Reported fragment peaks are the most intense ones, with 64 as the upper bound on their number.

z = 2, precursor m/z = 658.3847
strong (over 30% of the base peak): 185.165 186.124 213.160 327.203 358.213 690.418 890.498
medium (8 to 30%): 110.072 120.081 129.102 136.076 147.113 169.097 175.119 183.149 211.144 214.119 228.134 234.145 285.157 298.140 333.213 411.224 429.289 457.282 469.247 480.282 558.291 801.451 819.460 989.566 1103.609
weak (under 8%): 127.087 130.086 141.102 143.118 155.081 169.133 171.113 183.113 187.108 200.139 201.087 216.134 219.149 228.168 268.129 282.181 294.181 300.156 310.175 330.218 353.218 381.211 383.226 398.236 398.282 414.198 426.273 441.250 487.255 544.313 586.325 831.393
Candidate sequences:
* VLNVAEPLFVSK [99%]
PTMs: none | Chemical formula: C62H102N14O17 | Matched intensity: 84% | Species: Spodoptera frugiperda | Order not fixed by the main ion series: V1-L2, P7-L8
Fragment matches: 185.165 a2; 690.418 y6; 327.203 b3; 213.160 b2; 186.124 NV-28 internal; 890.498 y8; 358.213 PLF internal; 480.282 y4; 228.134 LN internal; 214.119 NV internal; 234.145 y2; 333.213 y3; 211.144 PL internal; 457.282 PLFV internal; 120.081 immonium F; 1103.609 y10; 819.460 y7; 129.102 y1-18; 801.451 y7-18; 285.157 NVA internal; 169.097 VS-18 internal; 147.113 y1; 989.566 y9; 183.149 PL-28 internal; 411.224 AEPL internal; 298.140 AEP internal; 544.313 PLFVS internal; 171.113 VA internal; 130.086 y1-17; 414.198 NVAE internal; 300.156 VAE internal; 201.087 AE internal; 216.134 y2-18; 426.273 b4; 487.255 EPLF internal; 143.118 VA-28 internal; 200.139 LN-28 internal; 187.108 VS internal; 310.175 b3-17

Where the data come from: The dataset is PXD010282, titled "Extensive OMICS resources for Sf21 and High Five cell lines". Species listed for the study: Spodoptera frugiperda and Trichoplusia ni. Conditions of this sample: strain: Sf21; material: cells; extract: tryptic peptides, high pH reversed-phase prefractionated; method: MaxQuant Andromeda peak list, HCD FTMS. enzyme=trypsin. These are deconvoluted peaks, so an ion of higher charge, the precursor included, can appear at its 1+ m/z.